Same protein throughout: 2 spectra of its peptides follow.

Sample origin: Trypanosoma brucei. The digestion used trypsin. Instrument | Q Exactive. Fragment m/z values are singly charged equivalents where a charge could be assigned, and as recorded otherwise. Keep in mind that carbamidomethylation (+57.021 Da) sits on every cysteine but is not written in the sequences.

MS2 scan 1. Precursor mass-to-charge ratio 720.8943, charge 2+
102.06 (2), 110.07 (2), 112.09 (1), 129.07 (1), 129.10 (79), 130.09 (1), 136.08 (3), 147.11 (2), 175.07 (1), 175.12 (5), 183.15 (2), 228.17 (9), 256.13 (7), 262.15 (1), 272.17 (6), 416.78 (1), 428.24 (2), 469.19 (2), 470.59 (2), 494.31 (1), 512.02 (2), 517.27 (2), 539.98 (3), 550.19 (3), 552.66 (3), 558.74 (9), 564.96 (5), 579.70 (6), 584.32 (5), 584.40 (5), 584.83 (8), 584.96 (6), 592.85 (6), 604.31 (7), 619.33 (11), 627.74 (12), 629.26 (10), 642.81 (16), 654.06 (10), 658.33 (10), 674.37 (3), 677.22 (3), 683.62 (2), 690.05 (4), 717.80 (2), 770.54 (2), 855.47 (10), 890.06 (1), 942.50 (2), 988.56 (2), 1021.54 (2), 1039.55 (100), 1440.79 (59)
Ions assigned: 175.12 [y1] | 262.15 [y2] | 517.27 [y5] | 855.47 [y9] | 428.24 [y9^2+] | 942.50 [y10] | 1039.55 [y11] | 175.07 [b2] | 1021.54 [y11-H2O] | 256.13 [b3-H2O] | 1440.79 [parent] | 112.09 [R-NH3 immonium]
Rank 1: SSVKPSPAAVSPASR
Est. probability: 99%
Competing matches: none found

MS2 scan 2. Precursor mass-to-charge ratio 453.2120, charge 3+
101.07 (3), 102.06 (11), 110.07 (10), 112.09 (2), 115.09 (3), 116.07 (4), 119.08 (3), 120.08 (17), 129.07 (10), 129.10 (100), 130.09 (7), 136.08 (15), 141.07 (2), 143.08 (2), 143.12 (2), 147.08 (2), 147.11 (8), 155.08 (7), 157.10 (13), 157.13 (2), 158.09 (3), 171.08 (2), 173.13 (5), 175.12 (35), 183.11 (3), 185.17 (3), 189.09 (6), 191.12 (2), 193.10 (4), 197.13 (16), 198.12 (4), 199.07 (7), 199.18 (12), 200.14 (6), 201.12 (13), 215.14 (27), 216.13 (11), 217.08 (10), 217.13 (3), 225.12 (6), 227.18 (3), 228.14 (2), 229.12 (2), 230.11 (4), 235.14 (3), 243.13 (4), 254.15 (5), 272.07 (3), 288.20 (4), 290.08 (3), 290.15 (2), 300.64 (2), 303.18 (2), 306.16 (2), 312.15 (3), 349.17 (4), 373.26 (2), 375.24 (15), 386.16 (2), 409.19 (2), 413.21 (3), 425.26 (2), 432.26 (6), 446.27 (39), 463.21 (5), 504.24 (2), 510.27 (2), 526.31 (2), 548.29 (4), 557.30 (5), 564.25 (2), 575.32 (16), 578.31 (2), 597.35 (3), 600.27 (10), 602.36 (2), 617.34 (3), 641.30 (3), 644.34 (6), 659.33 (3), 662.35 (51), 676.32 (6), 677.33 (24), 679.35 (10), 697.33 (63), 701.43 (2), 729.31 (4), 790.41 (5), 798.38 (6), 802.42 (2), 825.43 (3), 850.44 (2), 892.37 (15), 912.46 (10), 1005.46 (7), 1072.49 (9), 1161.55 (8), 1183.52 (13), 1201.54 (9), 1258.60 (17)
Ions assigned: 175.12 [y1] | 290.15 [y2] | 600.27 [y4] | 300.64 [y4^2+] | 697.33 [y5] | 349.17 [y5^2+] | 825.43 [y6] | 413.21 [y6^2+] | 912.46 [y7] | 1072.49 [y8] | 1201.54 [y9] | 157.10 [b2] | 1183.52 [b10] | 158.09 [y1-NH3] | 129.10 [a2] | 102.06 [E immonium] | 112.09 [R-NH3 immonium] | 120.08 [F immonium] | 136.08 [Y immonium]
Rank 1: GVECSKPFYDR
Est. probability: 99%
Competing matches: none found

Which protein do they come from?
Uncharacterized protein (Tb03.3K10.370, Q57V56).

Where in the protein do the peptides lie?
SSVKPSPAAVSPASR (169-183), GVECSKPFYDR (674-684).

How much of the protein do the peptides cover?
The coverage comes to 26 of 814 residues, or 3%.